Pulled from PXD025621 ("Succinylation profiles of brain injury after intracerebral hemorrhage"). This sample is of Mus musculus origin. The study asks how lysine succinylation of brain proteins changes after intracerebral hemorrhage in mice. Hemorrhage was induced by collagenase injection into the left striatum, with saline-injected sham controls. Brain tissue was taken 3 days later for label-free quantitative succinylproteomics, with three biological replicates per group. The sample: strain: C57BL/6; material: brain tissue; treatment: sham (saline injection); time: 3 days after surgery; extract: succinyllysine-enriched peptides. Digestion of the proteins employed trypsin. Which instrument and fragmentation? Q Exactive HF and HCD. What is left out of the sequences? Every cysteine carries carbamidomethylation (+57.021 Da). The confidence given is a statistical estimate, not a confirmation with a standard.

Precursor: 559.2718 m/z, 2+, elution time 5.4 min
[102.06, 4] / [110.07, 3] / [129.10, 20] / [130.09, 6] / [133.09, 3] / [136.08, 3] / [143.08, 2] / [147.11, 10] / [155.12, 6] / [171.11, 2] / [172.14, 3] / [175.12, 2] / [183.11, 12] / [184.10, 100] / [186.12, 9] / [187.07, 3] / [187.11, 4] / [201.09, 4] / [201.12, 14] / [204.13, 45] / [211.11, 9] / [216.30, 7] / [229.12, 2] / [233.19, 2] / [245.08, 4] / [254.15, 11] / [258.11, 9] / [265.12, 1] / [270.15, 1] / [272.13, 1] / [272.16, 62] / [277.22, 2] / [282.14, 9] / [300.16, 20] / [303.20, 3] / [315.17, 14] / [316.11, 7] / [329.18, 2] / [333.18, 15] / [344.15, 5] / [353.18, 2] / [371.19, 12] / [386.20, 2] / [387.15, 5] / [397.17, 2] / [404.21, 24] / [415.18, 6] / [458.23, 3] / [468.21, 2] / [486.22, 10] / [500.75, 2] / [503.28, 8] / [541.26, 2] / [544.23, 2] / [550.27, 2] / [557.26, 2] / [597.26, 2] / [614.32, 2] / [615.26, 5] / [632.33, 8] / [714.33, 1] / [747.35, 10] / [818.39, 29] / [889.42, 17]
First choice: K[+100.0160]AADEVAEGK 0.90
PTMs: succinylation on K1; Monoisotopic mass: 1116.5299 Da; Intensity explained: 70%; Bonds covered: 9 of 9; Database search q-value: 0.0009; Organism: Mus musculus; Peptide ends: one end was not made by the enzyme; Order not shown by the fragments: none
Explained peaks: 272.16 = a(2)+, 204.13 = y(2)+, 818.39 = y(8)+, 404.21 = y(4)+, 300.16 = b(2)+, 129.10 = y(1)-H2O+, 889.42 = y(9)+, 333.18 = y(3)+, 201.12 = a(1)+, 315.17 = y(3)-H2O+, 371.19 = b(3)+, 747.35 = y(7)+, 486.22 = b(4)+, 147.11 = y(1)+, 211.11 = internal EV-H2O, 186.12 = y(2)-H2O+, 258.11 = internal AAD, 282.14 = b(2)-H2O+, 503.28 = y(5)+, 632.33 = y(6)+, 316.11 = internal ADE, 130.09 = y(1)-NH3+, 415.18 = internal ADEV, 344.15 = internal DEV, 615.26 = b(5)+, 245.08 = internal DE, 201.09 = internal AE, 187.11 = y(2)-NH3+, 102.06 = immonium E, 187.07 = internal AD, 614.32 = y(6)-H2O+, 468.21 = b(4)-H2O+, 597.26 = b(5)-H2O+, 386.20 = y(4)-H2O+, 229.12 = internal EV, 353.18 = b(3)-H2O+, 143.08 = internal AA, 550.27 = p-H2O++, 171.11 = internal VA, 714.33 = b(6)+